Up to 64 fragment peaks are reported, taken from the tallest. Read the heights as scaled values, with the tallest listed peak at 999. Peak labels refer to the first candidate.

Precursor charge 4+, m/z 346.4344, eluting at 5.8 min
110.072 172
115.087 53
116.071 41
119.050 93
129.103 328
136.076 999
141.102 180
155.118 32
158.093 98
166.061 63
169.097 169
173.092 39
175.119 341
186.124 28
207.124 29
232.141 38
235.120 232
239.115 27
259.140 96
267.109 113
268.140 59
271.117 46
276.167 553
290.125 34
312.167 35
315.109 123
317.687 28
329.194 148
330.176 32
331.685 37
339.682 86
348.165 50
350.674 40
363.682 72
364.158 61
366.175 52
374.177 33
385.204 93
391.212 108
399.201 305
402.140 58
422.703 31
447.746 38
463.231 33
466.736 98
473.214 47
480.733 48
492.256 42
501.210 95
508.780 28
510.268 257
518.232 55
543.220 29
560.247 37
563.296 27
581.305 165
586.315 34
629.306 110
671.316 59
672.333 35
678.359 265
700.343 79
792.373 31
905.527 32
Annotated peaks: imm. H = 110.072, imm. Y = 136.076, internal PA-CO = 141.102, y1-NH3 = 158.093, internal PA = 169.097, internal AT = 173.092, y1 = 175.119, internal PH-CO = 207.124, internal PH = 235.120, internal HE-CO = 239.115, y2-NH3 = 259.140, internal HE = 267.109, y2 = 276.167, y3-H2O = 329.194, y3-NH3 = 330.176, y6^2+ = 339.682, internal HEV-H2O = 348.165, internal HEV = 366.175, y10^3+ = 391.212, internal PHEV = 463.231, y4-H2O = 492.256, y9-H2O^2+ = 508.780, y4 = 510.268, b5-NH3 = 560.247, y5-H2O = 563.296, y5 = 581.305, y10^2+ = 586.315, y6 = 678.359, y8 = 905.527
Ranked matches: {"NPHEVKPAYATR": "very strong, 99%"}
Formula: C61H95N19O18
Monoisotopic mass: 1381.7102 Da
Error: -1.3 ppm
Matched intensity: 64%
Bond coverage: 7 of 11
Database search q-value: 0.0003
Source protein: Prolyl hydroxylase EGLN2 (EGLN2, Q96KS0)
Protein's organism: Homo sapiens
Stretches of unproven order: N1-P2, H3-E4, V5-K6, Y9-A10

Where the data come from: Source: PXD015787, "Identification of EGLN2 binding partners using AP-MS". Species sampled: Homo sapiens. The sample: material: cell lysate GST pull-down; extract: GST affinity purification, tryptic peptides. Digest: trypsin. The spectra come from Q Exactive, and fragmentation was by HCD.